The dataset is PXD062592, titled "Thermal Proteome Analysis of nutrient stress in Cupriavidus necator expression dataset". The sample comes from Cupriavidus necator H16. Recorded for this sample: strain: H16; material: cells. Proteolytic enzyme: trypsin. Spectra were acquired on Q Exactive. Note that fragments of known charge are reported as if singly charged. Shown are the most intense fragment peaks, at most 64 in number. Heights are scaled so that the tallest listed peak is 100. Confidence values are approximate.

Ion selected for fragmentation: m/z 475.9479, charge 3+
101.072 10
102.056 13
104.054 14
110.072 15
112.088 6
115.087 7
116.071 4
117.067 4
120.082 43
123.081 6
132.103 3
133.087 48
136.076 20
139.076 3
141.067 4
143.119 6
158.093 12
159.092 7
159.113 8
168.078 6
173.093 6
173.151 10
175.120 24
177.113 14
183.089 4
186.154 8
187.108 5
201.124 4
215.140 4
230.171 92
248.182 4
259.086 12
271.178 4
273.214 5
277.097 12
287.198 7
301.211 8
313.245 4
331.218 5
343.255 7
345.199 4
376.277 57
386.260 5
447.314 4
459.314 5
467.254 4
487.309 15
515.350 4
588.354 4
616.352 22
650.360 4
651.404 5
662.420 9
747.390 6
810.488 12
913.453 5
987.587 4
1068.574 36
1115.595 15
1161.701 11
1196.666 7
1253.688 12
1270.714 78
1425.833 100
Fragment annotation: 376.277 is y1 +K(tmt); 810.488 is y4 +MFR; 331.218 is b1 +(tmt)-T; 487.309 is b3 +GV; 616.352 is b4 +E; 747.390 is b5 +M; 515.350 is y2-NH3; 662.420 is y3-NH3; 459.314 is a3; 588.354 is a4; 1425.833 is precursor; 102.056 is immonium E; 104.054 is immonium M; 112.088 is immonium R-NH3; 120.082 is immonium F; 230.171 is whole tag
Sequence: (tmt)-TGVEMFRK(tmt)
P(correct): 0.98
Formula: C58[13C]8H110N14[15N]2O16S | Theoretical neutral mass: 1424.8216 Da | Error: +0.2 ppm | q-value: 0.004 | Order not fixed by the main ion series: G2-V3, F6-R7